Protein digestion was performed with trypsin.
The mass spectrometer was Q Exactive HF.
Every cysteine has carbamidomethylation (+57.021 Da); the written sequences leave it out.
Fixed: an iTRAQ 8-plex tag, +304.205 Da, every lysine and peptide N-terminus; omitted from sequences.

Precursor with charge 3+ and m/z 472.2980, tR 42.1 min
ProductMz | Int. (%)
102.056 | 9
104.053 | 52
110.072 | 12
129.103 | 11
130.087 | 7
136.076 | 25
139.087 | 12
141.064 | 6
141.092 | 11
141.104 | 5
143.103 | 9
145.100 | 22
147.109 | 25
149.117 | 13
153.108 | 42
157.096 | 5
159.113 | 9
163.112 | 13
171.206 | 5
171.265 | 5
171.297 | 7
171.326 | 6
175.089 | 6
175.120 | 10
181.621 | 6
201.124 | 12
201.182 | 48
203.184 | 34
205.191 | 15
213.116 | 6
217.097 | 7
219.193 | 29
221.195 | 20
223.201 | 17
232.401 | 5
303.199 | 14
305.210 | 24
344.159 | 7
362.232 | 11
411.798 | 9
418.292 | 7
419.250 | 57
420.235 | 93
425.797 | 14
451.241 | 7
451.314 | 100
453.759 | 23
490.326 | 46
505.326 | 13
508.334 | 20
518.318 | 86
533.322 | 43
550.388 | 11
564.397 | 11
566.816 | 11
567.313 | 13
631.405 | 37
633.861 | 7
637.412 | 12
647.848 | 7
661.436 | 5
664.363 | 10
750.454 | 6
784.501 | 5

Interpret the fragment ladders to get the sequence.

The precursor ion (m/z 472.2980, charge 3+) has a neutral mass of 1413.872 Da.

For the y series, read from the C-terminus and start from water plus a proton (19.018):
y1 451.314: +432.296 = K(+304.21)
y2 550.388: +99.074 = V
y3 637.412: +87.024 = S
The last y ion falls 777.47 short of MH+, which corresponds to unidentified residues

Here is the b series, read from the N-terminus and starting from a proton (1.007):
b1 362.232: +361.225 = G with the terminal +304.21
b2 419.250: +57.018 = G
b3 518.318: +99.068 = V
b4 631.405: +113.087 = L/I

Given the precursor mass, the b ion at 631.405 and the y ion at 637.412 break bonds that are 147.07 apart: F

Peptide matched to the spectrum: GGVIFSVK, computed mass 1413.881 Da. Caveat: nothing in these steps tells L from I.

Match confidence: very strong, 99%
Marked peaks:
451.314: y1
518.318: b3
419.250: b2
490.326: a3
631.405: b4
305.210: tag ion
637.412: y3
550.388: y2
362.232: b1